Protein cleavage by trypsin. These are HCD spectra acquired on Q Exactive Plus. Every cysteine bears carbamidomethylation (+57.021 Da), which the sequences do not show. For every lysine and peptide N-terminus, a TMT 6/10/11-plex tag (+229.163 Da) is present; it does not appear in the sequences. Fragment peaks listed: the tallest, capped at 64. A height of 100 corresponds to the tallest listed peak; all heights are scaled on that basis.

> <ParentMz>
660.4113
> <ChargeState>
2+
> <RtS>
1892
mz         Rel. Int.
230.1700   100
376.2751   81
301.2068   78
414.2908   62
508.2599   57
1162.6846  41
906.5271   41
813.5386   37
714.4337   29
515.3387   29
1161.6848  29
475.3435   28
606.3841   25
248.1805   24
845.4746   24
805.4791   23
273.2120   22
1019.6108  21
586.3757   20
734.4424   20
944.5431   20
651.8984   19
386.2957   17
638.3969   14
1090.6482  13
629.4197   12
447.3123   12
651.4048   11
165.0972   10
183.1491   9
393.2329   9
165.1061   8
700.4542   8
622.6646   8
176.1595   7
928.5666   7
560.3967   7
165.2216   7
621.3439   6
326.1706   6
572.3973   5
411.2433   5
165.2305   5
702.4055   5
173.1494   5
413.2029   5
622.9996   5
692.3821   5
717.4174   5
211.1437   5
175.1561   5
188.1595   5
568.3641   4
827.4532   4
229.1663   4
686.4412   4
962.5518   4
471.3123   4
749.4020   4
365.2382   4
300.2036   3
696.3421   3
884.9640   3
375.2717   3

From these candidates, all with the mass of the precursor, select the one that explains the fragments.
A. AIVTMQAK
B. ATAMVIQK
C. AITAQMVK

C - AITAQMVK. Counting the matched b and y ions gives 7 for A, 4 for B and 14 for C.

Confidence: almost certain, 99%
What each peak is:
mz,ion
376.2751,y1
475.3435,y2
606.3841,y3
734.4424,y4
805.4791,y5
906.5271,y6
1019.6108,y7
301.2068,b1
414.2908,b2
515.3387,b3
586.3757,b4
714.4337,b5
845.4746,b6
944.5431,b7
717.4174,y4-NH3
568.3641,b4-H2O
273.2120,a1
386.2957,a2
686.4412,a5
651.4048,precursor-H2O^2
651.8984,precursor-NH3^2
230.1700,whole tag
Apparently also in the isolation window: YNLAGPVK (2+), giving y3 572.3973, y4 629.4197, y5 700.4542, y6 813.5386